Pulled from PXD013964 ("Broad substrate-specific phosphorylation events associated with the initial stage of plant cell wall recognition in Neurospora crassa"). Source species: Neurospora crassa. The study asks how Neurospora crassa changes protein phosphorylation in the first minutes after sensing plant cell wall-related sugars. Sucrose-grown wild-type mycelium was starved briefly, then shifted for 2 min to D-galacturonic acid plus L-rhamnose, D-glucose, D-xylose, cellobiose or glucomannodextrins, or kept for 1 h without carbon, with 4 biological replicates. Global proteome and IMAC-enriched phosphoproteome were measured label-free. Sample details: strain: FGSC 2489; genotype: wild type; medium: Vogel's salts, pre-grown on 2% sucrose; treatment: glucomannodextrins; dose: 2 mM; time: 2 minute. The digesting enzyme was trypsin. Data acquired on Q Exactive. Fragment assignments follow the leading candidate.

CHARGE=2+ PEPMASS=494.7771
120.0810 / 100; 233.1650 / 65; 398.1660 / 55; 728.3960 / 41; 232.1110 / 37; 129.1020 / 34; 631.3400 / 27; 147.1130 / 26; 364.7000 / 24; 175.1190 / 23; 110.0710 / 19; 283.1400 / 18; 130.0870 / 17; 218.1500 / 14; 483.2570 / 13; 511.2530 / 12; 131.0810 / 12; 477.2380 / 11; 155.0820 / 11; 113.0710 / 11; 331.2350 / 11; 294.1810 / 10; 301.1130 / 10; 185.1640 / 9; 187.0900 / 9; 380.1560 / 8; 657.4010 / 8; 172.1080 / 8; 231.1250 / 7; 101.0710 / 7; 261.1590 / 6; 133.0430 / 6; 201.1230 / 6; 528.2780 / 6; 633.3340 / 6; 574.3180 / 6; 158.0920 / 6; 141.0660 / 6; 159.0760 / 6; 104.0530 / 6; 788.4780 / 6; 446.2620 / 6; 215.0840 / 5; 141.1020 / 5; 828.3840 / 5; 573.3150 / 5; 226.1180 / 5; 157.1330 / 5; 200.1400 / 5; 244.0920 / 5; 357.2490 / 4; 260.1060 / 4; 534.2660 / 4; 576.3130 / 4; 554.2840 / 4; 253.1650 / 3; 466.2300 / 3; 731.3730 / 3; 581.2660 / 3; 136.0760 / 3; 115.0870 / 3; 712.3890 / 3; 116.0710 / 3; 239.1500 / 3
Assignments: [(147.1130, "y1 +K"), (218.1500, "y2 +A"), (331.2350, "y3 +I"), (446.2620, "y4 +D"), (574.3180, "y5 +Q"), (631.3400, "y6 +G"), (728.3960, "y7 +P"), (364.7000, "y7++"), (261.1590, "b2 +IF"), (129.1020, "y1-H2O"), (130.0870, "y1-NH3"), (200.1400, "y2-H2O"), (201.1230, "y2-NH3"), (233.1650, "a2"), (155.0820, "internal-PG"), (244.0920, "internal-QD"), (283.1400, "internal-PGQ"), (301.1130, "internal-GQD"), (398.1660, "internal-PGQD"), (511.2530, "internal-PGQDI"), (101.0710, "imm Q"), (120.0810, "imm F")]
Proposed peptide: IFPGQDIAK (99%)
Modifications: none
Precursor error: +0.7 ppm
Cleavages seen: 7 of 8
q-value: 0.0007
Protein: Phosphotransferase (emp-1, V5IP98)
Measured neutral mass: 987.540 Da
Order not shown by the fragments: I1-F2